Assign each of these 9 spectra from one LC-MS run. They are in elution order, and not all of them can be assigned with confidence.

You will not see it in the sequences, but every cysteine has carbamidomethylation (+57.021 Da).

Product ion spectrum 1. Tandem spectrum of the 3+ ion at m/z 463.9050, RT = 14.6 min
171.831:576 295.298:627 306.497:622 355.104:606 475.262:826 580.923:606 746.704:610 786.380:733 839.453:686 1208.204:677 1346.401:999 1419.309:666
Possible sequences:
- WSVNWIEDGKR, uncertain
Peak identities: y4+ (475.262), b6+ (786.380)

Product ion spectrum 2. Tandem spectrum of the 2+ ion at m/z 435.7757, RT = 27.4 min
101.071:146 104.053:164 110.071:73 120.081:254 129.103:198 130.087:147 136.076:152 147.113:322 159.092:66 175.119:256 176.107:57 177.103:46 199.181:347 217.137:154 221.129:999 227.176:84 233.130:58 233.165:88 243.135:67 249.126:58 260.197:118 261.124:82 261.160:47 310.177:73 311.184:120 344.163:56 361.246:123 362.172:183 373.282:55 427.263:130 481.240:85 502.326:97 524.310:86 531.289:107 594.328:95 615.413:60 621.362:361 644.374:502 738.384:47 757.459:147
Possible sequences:
- ILLENLR, uncertain
- IILENLR, outside chance
Peak identities, assuming the first: y1+ (175.119), y4+ (531.289), y5+ (644.374), y6+ (757.459), b2+ (227.176), a2+ (199.181), precursor-NH3++ (427.263)

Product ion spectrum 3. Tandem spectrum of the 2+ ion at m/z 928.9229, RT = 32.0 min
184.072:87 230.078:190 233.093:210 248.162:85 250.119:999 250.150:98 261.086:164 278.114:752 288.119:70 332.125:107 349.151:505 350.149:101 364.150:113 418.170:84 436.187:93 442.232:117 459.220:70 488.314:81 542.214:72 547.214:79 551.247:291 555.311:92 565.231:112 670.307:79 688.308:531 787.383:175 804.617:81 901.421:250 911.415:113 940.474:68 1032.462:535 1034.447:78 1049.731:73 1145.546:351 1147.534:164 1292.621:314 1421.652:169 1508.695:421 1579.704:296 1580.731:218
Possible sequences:
- NYASEFLMNVHGDMTK, secure
Peak identities: y2+ (248.162), y5+ (551.247), y6+ (688.308), y7+ (787.383), y8+ (901.421), y9+ (1032.462), y10+ (1145.546), y11+ (1292.621), y12+ (1421.652), y13+ (1508.695), y14+ (1579.704), b2+ (278.114), b3+ (349.151), b4+ (436.187), b5+ (565.231), y6-H2O+ (670.307), b2-NH3+ (261.086), b3-NH3+ (332.125), b4-H2O+ (418.170), b5-H2O+ (547.214), a2+ (250.119), int(ASE) (288.119), int(SEF) (364.150)

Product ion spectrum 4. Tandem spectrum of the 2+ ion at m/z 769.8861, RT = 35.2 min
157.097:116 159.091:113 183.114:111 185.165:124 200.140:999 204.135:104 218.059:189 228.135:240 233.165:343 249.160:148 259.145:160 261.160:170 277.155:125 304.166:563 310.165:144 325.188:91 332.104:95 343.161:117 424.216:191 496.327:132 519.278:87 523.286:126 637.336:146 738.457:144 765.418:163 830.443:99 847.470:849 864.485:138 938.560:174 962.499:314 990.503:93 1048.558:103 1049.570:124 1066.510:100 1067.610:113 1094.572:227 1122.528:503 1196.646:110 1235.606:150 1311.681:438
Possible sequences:
- GVFLCDPLNVNYK, probable
Peak identities: y3+ (424.216), y4+ (523.286), y5+ (637.336), y7+ (847.470), y8+ (962.499), y9+ (1122.528), y10+ (1235.606), b2+ (157.097), b3+ (304.166), y7-NH3+ (830.443), int(PLN) (325.188)
Likely interfering peptide: NIDEESILEHLVK (2+, m/z 769.91): b2+ (228.135), b3+ (343.161), y4+ (496.327), y6+ (738.457), y9+ (1067.610), y10+ (1196.646), y11+ (1311.681)

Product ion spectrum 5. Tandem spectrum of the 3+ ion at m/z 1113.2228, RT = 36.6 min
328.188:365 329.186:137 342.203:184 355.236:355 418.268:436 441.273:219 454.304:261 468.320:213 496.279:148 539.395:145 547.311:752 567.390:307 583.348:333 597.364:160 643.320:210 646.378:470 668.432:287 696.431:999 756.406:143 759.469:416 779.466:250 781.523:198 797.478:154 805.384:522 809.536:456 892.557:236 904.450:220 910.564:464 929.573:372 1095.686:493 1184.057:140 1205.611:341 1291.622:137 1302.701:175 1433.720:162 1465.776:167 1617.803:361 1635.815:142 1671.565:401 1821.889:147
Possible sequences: none found

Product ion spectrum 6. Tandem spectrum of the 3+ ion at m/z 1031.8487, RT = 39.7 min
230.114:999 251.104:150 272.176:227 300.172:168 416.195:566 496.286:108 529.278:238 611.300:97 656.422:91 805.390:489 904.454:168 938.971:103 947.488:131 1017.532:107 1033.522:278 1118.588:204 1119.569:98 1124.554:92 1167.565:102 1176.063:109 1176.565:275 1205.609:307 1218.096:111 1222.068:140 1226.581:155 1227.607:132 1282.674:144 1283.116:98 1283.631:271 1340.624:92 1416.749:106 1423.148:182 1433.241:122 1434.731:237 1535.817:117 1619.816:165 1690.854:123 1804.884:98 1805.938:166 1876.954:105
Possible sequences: unidentified

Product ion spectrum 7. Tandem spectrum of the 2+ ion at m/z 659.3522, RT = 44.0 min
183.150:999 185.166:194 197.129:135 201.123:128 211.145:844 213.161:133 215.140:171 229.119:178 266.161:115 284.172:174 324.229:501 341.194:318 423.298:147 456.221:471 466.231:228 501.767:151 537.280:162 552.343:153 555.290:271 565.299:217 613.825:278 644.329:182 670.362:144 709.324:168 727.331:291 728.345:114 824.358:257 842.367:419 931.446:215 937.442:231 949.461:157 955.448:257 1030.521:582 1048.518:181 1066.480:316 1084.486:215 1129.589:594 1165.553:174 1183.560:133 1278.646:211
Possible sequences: no reliable match

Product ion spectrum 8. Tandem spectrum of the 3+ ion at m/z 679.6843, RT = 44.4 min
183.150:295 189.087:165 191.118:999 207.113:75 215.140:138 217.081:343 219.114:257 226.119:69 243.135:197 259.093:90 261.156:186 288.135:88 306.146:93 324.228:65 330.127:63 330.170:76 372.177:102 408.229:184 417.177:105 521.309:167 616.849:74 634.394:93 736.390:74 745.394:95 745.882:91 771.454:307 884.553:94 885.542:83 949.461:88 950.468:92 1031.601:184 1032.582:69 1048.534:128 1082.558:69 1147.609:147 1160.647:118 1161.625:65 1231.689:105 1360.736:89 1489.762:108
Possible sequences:
- AFSELEEAEFIHILFNK, secure
Peak identities: y2+ (261.156), y3+ (408.229), y4+ (521.309), y5+ (634.394), y6+ (771.454), y7+ (884.553), y8+ (1031.601), y9+ (1160.647), y10+ (1231.689), y11+ (1360.736), y12+ (1489.762), y12++ (745.394), b2+ (219.114), b3+ (306.146), y12-H2O++ (736.390), b3-H2O+ (288.135), b4-H2O+ (417.177), a2+ (191.118), int(SE-CO) (189.087), int(EL-CO) (215.140), int(SE) (217.081), int(EL) (243.135), int(EE) (259.093), int(SEL) (330.170), int(ELE) (372.177)

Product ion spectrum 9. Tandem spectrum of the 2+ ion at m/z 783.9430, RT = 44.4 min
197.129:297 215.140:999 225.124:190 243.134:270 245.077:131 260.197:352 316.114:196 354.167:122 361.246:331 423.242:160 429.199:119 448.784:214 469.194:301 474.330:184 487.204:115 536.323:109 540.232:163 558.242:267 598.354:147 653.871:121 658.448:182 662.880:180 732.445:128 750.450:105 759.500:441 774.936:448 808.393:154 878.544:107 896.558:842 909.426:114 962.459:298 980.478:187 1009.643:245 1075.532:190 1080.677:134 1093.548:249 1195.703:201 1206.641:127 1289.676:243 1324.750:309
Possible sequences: unknown

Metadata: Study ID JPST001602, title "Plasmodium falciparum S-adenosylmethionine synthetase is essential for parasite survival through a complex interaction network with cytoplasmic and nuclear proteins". Biotin labelling (50 µM); streptavidin bead enrichment; SP3 tryptic digestion; nanoLC on HSS-T3 C18 with a 40-min gradient; Orbitrap Exploris 480 positive-mode DDA Top10; label-free quantification in MaxQuant; three technical replicates. The enzyme used for digestion was trypsin. Peptide fragmentation: HCD.